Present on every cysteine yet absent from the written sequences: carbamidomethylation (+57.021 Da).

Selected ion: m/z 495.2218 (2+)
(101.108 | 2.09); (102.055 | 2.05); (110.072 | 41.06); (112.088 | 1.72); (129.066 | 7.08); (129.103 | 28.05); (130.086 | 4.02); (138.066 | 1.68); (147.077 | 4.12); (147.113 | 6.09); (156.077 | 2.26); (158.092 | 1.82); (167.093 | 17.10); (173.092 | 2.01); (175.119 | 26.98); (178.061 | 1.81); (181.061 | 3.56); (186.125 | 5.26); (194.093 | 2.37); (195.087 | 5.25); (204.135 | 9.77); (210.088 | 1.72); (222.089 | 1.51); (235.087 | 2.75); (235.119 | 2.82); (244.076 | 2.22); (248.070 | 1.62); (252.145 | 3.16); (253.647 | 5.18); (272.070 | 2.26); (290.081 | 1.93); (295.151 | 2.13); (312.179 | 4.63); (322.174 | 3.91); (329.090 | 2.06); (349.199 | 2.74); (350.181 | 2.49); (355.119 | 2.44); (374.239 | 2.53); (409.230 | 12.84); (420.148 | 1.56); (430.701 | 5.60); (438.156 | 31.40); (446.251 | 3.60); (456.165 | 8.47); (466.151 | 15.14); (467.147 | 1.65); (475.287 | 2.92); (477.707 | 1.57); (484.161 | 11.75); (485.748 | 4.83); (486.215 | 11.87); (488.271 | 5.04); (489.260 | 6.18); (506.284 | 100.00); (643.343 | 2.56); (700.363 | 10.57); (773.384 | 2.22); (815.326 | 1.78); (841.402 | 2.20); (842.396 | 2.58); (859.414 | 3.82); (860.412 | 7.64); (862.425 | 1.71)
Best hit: ECGHPPHR
Confidence: 0.99
Next best: -
Formula: C40H60N16O12S | Calculated mass: 988.4297 Da | Precursor mass error: -0.7 ppm | Bond coverage: 7 of 7 | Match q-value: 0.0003 | Organism: Salmo salar | Observed mass: 988.429 Da | Order taken from the database: none
Fragment matches: 102.06 is a1; 110.07 is imm(H); 112.09 is imm(R-17); 158.09 is y1-17; 167.09 is internal GH-28; 175.12 is y1; 195.09 is internal GH; 235.12 is internal HP; 253.65 is y4^2+; 272.07 is b2-18; 290.08 is b2; 295.15 is y2-17; 312.18 is y2; 322.17 is y5^2+; 329.09 is b3-18; 355.12 is internal CGH; 409.23 is y3; 430.70 is y7^2+; 456.17 is a4; 466.15 is b4-18; 484.16 is b4; 486.22 is precursor-18^2+; 488.27 is y4-18; 489.26 is y4-17; 506.28 is y4; 643.34 is y5; 700.36 is y6; 815.33 is b7

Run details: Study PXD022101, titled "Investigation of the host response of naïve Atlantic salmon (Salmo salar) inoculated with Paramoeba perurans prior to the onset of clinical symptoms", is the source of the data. The analysed material came from Salmo salar. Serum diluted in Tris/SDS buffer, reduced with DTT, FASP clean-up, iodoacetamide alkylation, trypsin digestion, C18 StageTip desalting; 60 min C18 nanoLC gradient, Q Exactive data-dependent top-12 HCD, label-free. Recorded for this sample: material: blood serum. Digested with trypsin. Measured on Q Exactive (HCD).